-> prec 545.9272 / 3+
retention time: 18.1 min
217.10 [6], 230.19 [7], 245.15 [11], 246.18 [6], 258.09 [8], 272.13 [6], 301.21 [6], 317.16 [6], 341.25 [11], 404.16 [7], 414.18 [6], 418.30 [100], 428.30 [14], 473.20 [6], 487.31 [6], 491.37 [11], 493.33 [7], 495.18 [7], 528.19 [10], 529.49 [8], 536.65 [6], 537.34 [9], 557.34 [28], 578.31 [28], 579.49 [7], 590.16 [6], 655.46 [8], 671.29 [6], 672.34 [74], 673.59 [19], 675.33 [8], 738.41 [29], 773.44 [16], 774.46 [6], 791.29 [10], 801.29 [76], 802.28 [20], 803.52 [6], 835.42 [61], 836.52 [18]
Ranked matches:
1. RALSEDEPC[Carbamidomethyl]SSSAVK, 99%
PTMs: carbamidomethylation on C9; Chemical formula: C65H110N20O27S; Calculated mass: 1634.7570 Da; Error: +1.7 ppm; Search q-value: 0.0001; Protein match: E3 ubiquitin-protein ligase UHRF1 (Uhrf1, Q8VDF2); Order not shown by the fragments: R1-L3, A13-K15
Peak identities:
  317.16 y3
  404.16 y4
  491.37 y5
  578.31 y6
  738.41 y7
  835.42 y8
  418.30 y8²⁺
  341.25 b3
  428.30 b4
  557.34 b5
  672.34 b6
  801.29 b7
  579.49 y6 13C
  802.28 b7 13C
  836.52 y8 13C

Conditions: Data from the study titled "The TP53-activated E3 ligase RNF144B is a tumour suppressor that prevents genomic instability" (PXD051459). The sample under study is from Mus musculus. The sample: material: oncogene-expressing (E1A, HRas G12V) mouse embryonic fibroblasts; genotype: control shRNA (Renilla); medium: DMEM with 10% FBS. Digestion: trypsin. Which instrument and fragmentation? Orbitrap Eclipse and HCD. Low-resolution MS/MS; allow 0.5 m/z on fragment masses.